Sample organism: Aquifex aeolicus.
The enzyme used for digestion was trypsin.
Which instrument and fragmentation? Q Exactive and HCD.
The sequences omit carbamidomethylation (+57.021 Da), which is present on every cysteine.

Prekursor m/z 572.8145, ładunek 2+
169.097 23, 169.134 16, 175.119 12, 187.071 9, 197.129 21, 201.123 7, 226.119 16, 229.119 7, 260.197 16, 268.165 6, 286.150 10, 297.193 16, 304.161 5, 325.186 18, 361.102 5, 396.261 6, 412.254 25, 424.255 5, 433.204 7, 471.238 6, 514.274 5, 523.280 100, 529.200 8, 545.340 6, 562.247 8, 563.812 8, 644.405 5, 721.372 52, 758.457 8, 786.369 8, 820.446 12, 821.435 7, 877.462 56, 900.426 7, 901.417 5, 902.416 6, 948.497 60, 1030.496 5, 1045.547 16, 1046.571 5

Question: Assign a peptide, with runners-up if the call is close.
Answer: VPAGVGSTSEIK
Match confidence: very strong

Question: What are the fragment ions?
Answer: {"y2": 260.20, "y7": 721.37, "y8": 820.45, "y9": 877.46, "y10": 948.50, "y11": 1045.55, "y11++": 523.28, "b2": 197.13, "b3": 268.17, "b4": 325.19, "b5": 424.26, "y11-H2O++": 514.27, "a2": 169.13, "a4": 297.19, "a5": 396.26, "precursor-H2O++": 563.81, "internal PA": 169.10, "internal PAG": 226.12}

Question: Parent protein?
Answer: tRNA-splicing ligase RtcB (rtcB, O66450), residues 129 to 140.

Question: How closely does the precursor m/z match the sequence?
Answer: The theoretical value, m/z 572.8141, yields a relative error of +0.8 ppm.

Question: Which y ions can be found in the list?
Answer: y2, y7, y8, y9, y10 and y11.

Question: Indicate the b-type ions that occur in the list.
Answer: b2, b3, b4 and b5.